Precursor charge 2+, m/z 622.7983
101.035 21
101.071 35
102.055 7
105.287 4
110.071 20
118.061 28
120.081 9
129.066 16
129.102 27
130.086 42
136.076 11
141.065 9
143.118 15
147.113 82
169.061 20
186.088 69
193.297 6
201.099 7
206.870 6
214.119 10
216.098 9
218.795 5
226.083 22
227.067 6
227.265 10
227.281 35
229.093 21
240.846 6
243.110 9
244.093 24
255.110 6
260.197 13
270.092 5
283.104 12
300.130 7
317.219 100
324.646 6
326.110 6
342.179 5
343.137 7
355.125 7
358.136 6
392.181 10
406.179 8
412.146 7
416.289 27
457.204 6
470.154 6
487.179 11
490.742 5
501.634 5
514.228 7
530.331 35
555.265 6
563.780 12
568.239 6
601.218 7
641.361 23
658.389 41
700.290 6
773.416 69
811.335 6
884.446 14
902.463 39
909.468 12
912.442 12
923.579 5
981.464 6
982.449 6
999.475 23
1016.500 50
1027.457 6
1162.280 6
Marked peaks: [(147.113, "y_1"), (260.197, "y_2"), (317.219, "y_3"), (416.289, "y_4"), (530.331, "y_5"), (658.389, "y_6"), (773.416, "y_7"), (902.463, "y_8"), (1016.500, "y_9"), (101.035, "b_1"), (229.093, "b_2"), (343.137, "b_3"), (129.102, "y_1-H2O"), (130.086, "y_1-NH3"), (641.361, "y_6-NH3"), (884.446, "y_8-H2O"), (999.475, "y_9-NH3"), (563.780, "y_10-H2O 2+"), (326.110, "b_3-NH3"), (201.099, "a_2"), (214.119, "NV internal"), (216.098, "NE-CO internal"), (226.083, "NE-H2O internal"), (243.110, "QN internal"), (244.093, "NE internal"), (342.179, "QNV internal"), (358.136, "DQN internal"), (457.204, "DQNV internal"), (487.179, "QNED internal"), (101.071, "imm. Q"), (102.055, "imm. E")]
Top candidate: [+43.0058]-GQNEDQNVGIK
Confidence: highly likely
Mods: carbamylation on the N-terminus | Theoretical neutral mass: 1243.5793 Da | Precursor mass error: +2.2 ppm | Intensity explained: 64% | Backbone bonds with an ion: 10 of 10 | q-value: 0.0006

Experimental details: Protease for the digest: trypsin. Fragmentation used: HCD.